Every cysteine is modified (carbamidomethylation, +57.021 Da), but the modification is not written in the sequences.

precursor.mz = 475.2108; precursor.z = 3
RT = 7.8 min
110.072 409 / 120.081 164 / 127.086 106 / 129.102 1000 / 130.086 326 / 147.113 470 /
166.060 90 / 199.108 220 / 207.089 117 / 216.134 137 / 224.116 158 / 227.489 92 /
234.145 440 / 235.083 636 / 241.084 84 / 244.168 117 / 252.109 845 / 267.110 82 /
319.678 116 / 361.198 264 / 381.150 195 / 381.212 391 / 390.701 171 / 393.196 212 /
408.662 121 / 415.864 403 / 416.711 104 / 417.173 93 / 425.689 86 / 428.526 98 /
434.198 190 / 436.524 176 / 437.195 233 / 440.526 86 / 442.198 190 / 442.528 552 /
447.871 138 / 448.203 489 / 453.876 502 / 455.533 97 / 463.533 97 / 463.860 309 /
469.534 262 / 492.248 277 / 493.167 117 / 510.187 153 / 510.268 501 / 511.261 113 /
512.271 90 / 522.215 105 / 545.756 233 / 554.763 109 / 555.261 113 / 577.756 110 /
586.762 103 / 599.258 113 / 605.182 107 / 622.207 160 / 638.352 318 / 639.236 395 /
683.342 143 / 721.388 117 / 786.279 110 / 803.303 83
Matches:
- NHEEEM(ox)KEFSK (0.99)
Intensity explained: 62%
Bond coverage: 9 of 10
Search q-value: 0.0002
Organism: Bos taurus
Measured neutral mass: 1422.611 Da
Order taken from the database: K7-E8
Marked peaks: 147.113 y(1) | 234.145 y(2) | 381.212 y(3) | 638.352 y(5) | 319.678 y(5)++ | 393.196 y(6)++ | 586.762 y(9)++ | 437.195 y(10)+++ | 252.109 b(2) | 381.150 b(3) | 510.187 b(4) | 639.236 b(5) | 786.279 b(6) | 522.215 b(8)++ | 129.102 y(1)-H2O | 130.086 y(1)-NH3 | 216.134 y(2)-H2O | 492.248 y(4)-H2O | 721.388 y(6)-CH4SO | 361.198 y(6)-CH4SO++ | 554.763 y(9)-CH4SO++ | 577.756 y(9)-H2O++ | 235.083 b(2)-NH3 | 493.167 b(4)-NH3 | 622.207 b(5)-NH3 | 224.116 a(2) | 453.876 precursor-CH4SO+++ | 469.534 precursor-NH3+++ | 267.110 internal-HE | 110.072 immonium H | 120.081 immonium F | 555.261 y(9)-CH4SO++ iso1

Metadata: Derived from Bos taurus. Experimental condition: strain: Holstein; material: rumen epithelium. Proteins were proteolysed with trypsin. The measurements used Q Exactive HF as the mass spectrometer and HCD for fragmentation.